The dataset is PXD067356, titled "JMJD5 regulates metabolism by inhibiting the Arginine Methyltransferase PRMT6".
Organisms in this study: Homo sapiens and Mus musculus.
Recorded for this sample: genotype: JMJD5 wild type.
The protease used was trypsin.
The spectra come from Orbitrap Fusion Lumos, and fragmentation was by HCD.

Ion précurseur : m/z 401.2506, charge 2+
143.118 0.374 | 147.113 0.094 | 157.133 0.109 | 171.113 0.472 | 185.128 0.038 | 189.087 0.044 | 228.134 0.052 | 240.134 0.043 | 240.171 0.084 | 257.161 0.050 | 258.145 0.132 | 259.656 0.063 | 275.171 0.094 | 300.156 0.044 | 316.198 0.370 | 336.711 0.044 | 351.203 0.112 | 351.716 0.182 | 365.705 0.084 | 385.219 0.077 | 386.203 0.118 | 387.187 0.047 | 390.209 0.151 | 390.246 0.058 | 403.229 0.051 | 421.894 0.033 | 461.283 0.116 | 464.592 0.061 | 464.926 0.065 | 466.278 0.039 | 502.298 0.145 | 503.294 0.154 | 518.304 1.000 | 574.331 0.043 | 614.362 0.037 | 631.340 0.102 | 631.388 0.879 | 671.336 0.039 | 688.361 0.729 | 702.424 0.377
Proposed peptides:
* VALGASRK	tentative
* VAIGASRK	tentative
Mass alone cannot separate the I and L versions.
Interpreted peaks for the first candidate:
143.118	a2
147.113	y1
157.133	internal AL-CO
171.113	b2
185.128	internal AL
259.656	y5++
316.198	y6++
351.716	y7++
390.246	y3
461.283	y4
518.304	y5
614.362	y6-NH3
631.388	y6
702.424	y7